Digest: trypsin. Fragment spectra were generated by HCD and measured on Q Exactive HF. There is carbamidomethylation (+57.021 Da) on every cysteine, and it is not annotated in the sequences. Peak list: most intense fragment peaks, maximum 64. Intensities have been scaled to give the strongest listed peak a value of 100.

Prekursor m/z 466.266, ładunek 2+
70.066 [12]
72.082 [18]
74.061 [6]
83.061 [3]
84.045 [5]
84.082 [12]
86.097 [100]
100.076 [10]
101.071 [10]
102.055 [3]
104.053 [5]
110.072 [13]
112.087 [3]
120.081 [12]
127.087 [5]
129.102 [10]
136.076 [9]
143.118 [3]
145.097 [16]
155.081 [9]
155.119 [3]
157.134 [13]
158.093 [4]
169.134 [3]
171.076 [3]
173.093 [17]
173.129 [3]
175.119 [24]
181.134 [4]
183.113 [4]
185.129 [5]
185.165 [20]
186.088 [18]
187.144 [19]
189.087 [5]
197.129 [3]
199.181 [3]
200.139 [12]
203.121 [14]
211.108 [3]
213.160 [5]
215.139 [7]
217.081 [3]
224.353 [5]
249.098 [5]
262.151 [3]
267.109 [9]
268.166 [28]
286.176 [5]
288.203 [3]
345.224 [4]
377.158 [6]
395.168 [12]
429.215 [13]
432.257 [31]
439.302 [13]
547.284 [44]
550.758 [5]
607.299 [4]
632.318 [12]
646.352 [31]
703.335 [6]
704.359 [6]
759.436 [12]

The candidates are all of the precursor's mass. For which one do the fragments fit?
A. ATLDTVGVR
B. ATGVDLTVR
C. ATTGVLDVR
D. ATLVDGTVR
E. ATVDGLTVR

D, which is ATLVDGTVR. Counting the matched b and y ions gives 5 for A, 3 for B, 3 for C, 7 for D and 3 for E.

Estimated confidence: confident
Peak labels: y1 175.119 | y4 432.257 | y5 547.284 | y6 646.352 | y7 759.436 | b2 173.093 | b3 286.176 | y1-17 158.093 | b2-18 155.081 | b3-18 268.166 | a2 145.097 | internal LV-28 185.165 | internal TL-28 187.144 | internal TL-18 197.129 | internal LV 213.160 | internal TL 215.139 | immonium V 72.082 | immonium T 74.061 | immonium L/I 86.097 | immonium R-17 112.087